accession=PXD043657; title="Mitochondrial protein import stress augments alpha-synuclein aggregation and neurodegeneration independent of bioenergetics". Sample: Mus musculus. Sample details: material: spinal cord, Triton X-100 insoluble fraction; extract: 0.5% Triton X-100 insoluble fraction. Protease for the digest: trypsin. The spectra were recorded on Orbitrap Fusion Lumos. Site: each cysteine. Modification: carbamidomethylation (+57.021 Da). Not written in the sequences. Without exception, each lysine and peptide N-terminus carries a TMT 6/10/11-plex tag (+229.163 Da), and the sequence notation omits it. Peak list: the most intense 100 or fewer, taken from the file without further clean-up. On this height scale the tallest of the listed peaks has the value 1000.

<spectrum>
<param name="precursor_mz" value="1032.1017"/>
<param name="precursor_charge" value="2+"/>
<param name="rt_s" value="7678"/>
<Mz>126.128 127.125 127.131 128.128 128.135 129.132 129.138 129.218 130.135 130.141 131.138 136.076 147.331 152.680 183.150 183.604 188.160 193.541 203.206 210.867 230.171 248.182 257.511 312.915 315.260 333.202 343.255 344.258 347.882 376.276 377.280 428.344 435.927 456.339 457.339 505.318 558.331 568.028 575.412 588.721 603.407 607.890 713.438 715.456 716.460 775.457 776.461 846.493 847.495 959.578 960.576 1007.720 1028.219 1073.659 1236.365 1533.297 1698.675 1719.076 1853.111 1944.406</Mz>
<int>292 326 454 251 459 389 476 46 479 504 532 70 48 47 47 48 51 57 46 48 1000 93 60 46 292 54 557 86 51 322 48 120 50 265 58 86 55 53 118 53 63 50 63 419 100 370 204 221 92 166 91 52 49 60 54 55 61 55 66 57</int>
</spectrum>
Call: LIFGDALLM(ox)EPLEK
Confidence: 0.99
PTMs: oxidation on M9
Precursor mass error: +4.8 ppm
Backbone bonds with an ion: 9 of 13
Residues the ladder does not order: G4-D5, L8-E10, P11-L12
Marked peaks: 126.128 tag reporter, 127.125 tag reporter, 127.131 tag reporter, 128.128 tag reporter, 128.135 tag reporter, 129.132 tag reporter, 129.138 tag reporter, 130.135 tag reporter, 130.141 tag reporter, 131.138 tag reporter, 230.171 whole tag, 315.260 a1, 343.255 b1, 344.258 b1 13C, 376.276 y1, 377.280 y1 13C, 428.344 a2, 456.339 b2, 457.339 b2 13C, 505.318 y2, 575.412 a3, 603.407 b3, 715.456 y4, 716.460 y4 13C, 775.457 b5, 776.461 b5 13C, 846.493 b6, 847.495 b6 13C, 959.578 b7, 960.576 b7 13C